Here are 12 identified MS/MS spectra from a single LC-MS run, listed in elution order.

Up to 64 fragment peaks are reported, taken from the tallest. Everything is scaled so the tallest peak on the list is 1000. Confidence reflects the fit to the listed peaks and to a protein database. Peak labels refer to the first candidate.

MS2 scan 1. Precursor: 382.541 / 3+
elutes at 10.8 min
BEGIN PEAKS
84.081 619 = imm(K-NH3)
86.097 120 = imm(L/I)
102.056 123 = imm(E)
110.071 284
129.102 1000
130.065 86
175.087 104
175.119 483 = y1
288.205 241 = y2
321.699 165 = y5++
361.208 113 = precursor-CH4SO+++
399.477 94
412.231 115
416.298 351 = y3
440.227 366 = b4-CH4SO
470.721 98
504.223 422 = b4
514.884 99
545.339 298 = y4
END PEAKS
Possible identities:
#1 M[Oxidation]RAEPEKIR 99%

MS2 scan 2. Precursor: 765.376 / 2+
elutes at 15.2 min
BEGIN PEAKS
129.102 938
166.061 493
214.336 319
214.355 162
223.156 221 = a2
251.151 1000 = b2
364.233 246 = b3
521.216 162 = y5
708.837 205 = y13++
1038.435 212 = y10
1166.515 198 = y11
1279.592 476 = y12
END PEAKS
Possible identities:
#1 IHLKSEATESGDKD 90%

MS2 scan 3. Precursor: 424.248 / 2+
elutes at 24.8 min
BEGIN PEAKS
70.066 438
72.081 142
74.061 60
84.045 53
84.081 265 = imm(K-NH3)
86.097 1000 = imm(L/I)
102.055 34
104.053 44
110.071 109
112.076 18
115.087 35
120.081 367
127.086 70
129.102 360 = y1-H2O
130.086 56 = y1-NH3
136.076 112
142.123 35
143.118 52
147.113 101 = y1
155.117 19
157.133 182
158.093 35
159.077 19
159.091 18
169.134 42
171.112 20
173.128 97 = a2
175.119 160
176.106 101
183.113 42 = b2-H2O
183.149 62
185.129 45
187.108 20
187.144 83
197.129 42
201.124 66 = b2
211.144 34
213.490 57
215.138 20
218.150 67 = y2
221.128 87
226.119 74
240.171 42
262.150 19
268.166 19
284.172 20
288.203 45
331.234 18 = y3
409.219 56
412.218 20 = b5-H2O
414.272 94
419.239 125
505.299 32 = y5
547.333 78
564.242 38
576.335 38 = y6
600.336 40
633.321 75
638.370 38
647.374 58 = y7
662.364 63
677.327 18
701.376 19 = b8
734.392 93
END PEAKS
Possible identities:
#1 LSAASSIAK 99%

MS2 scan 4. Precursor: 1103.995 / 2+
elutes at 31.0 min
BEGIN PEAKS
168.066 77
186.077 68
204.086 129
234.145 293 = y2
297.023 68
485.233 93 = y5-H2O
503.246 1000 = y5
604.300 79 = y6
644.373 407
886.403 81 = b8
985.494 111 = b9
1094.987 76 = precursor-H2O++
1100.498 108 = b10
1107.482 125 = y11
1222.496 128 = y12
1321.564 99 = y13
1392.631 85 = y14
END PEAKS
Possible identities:
#1 KLAEEDEAVDGTDETTPGDSK 90%

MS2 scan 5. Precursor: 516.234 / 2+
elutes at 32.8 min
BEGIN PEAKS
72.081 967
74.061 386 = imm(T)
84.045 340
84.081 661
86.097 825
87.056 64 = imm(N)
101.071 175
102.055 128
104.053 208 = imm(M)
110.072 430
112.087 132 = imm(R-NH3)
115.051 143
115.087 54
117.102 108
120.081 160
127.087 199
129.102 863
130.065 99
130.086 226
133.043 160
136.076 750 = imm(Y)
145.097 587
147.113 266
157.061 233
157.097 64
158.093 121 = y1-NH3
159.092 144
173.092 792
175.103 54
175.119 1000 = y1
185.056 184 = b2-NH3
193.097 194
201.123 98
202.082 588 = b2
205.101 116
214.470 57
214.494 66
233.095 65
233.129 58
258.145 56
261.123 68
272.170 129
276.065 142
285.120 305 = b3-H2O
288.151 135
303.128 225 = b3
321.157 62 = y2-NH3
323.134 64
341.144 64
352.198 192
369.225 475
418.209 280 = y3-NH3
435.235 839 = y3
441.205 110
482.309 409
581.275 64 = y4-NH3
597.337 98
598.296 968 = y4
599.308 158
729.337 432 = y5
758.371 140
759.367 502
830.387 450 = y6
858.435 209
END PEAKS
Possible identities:
#1 SNTMYPYR 99%

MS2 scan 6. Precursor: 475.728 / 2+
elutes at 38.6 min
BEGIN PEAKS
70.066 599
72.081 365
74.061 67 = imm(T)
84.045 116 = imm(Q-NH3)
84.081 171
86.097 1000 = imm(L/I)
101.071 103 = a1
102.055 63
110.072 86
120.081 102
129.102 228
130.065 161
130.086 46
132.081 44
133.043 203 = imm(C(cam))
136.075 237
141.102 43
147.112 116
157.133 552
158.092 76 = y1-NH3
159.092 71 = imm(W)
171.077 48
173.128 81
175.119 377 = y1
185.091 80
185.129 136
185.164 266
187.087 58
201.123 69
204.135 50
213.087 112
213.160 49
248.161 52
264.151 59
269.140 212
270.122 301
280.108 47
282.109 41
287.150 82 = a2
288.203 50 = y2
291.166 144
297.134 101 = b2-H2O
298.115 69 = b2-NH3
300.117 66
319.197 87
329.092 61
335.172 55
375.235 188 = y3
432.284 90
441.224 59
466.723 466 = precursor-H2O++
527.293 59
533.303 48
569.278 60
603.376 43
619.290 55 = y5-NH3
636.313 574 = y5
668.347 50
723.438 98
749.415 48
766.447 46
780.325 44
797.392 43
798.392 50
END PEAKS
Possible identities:
#1 QWC[Carbamidomethyl]TSLR 95%
Likely co-fragmented peptide: VLPDSLEVQHER, 3+, precursor 474.58. Ions: b2 213.160, y3 441.224, y4 569.278, y5 668.347, y6 797.392

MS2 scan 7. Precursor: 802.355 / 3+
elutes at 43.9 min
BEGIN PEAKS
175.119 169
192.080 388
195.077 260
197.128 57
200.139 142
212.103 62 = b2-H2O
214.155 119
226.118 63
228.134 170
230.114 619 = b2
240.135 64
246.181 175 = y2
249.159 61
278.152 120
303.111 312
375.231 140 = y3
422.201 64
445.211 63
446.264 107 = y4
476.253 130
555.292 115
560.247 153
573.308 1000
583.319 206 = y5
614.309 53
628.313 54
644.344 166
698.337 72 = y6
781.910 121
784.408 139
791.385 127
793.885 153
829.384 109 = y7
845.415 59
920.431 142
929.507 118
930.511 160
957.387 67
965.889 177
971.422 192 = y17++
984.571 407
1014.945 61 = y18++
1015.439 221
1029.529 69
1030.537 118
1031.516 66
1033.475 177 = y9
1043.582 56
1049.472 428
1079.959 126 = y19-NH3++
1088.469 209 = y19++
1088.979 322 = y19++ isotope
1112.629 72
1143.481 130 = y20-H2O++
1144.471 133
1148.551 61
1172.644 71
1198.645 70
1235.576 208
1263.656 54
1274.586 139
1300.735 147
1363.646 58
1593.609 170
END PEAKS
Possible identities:
#1 TQFSSYRDTNGDGFMDHAEVK 99%

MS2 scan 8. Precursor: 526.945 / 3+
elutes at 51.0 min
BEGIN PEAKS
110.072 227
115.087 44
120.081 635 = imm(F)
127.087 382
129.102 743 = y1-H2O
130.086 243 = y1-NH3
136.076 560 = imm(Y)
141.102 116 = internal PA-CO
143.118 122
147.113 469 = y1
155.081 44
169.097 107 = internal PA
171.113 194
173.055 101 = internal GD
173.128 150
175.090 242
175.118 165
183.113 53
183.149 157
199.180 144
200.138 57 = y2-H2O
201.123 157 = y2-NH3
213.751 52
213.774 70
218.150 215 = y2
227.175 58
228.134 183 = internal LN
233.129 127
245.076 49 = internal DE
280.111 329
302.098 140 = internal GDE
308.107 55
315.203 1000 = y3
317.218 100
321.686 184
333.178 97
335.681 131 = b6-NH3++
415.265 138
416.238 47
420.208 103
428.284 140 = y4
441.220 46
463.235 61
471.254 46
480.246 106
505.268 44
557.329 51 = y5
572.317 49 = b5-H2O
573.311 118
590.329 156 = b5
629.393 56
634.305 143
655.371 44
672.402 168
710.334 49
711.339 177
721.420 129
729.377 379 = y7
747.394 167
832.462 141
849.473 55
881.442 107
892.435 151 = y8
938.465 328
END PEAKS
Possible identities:
#1 FKLNSPYGDELPAK 99%

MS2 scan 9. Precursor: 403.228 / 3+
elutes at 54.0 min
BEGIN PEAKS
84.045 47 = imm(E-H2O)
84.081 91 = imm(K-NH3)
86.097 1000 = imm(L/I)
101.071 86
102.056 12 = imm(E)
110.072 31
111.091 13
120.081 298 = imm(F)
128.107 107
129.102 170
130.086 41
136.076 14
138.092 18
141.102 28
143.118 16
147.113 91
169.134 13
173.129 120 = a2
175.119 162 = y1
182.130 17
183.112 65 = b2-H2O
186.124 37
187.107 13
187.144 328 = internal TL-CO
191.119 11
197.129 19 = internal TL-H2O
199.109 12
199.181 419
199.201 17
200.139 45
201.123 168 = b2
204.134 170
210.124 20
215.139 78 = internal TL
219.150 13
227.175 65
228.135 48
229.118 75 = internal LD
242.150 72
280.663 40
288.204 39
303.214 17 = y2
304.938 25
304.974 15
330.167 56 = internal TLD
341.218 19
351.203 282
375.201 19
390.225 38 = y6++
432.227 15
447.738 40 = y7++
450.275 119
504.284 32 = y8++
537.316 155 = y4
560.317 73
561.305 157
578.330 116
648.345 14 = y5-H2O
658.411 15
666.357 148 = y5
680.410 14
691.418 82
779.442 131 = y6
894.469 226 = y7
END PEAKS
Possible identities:
#1 VTLDLESFKR 99%

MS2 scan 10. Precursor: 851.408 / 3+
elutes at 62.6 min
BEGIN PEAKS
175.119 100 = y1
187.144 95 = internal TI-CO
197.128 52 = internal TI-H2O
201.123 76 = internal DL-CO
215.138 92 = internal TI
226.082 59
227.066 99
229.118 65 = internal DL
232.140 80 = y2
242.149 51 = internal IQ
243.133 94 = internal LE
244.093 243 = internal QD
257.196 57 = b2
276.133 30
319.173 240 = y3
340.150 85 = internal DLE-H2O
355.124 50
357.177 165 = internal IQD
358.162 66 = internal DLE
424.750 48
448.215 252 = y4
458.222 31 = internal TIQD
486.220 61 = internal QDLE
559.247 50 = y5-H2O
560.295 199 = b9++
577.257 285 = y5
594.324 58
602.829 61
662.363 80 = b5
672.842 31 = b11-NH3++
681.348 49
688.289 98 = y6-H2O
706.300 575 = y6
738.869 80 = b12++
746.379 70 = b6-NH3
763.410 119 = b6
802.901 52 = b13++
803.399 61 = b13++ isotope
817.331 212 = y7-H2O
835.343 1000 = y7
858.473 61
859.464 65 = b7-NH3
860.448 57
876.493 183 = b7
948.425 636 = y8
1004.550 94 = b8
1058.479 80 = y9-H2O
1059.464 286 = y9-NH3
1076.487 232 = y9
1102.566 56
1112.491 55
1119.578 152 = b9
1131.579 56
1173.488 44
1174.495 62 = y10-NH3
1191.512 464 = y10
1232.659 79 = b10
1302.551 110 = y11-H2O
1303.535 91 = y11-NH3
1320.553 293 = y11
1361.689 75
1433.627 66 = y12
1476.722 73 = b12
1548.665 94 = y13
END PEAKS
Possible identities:
#1 KKYNQTIQDLEDQLEEEESGR 99%

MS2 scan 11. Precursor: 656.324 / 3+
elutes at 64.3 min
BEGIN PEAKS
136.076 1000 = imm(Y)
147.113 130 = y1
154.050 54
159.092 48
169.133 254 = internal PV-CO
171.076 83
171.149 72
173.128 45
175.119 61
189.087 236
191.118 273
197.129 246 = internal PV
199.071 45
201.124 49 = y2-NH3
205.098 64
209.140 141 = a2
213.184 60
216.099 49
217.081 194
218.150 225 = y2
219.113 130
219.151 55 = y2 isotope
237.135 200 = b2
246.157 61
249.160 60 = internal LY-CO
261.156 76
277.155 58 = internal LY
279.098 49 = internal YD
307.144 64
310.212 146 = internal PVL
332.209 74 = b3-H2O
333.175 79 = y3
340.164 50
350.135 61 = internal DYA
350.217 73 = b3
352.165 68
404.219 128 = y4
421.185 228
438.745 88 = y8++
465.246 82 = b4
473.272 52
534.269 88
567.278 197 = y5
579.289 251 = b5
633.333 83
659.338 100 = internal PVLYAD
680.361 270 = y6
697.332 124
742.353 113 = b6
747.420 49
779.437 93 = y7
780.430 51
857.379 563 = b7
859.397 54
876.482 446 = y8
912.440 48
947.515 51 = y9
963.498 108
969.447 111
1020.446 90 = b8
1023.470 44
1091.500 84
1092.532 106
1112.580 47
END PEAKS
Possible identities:
#1 HVLDNYDYAPVLYADAK 99%

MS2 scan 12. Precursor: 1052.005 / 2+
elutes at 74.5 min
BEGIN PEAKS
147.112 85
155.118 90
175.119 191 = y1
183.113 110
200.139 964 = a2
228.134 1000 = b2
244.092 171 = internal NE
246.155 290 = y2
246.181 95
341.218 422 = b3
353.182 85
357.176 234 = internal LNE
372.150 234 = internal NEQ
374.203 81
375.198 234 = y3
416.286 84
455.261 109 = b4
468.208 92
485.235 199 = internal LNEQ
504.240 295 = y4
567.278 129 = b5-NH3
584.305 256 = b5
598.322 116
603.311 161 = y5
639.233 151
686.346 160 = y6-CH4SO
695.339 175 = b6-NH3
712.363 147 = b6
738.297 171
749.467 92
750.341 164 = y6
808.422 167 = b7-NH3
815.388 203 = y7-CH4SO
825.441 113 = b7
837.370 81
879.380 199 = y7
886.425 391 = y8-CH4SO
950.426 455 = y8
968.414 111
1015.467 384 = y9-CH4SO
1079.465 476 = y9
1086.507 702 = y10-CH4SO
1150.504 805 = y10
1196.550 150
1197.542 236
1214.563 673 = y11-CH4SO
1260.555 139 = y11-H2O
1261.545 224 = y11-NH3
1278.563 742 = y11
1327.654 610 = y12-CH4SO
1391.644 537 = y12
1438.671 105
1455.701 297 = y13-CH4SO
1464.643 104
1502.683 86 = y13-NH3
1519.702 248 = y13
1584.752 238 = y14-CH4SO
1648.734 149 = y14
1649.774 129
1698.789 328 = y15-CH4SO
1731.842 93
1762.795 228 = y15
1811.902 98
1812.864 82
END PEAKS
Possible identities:
#1 NILNEQLQAEAEM[Oxidation]VEEAR 99%

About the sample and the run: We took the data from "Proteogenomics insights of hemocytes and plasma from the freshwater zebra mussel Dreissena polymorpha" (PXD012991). Origin (species): Dreissena polymorpha. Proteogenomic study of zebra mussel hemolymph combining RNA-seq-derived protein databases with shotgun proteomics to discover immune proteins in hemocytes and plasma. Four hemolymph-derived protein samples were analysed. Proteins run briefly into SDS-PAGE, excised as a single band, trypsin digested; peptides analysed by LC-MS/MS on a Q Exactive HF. Enzyme: trypsin.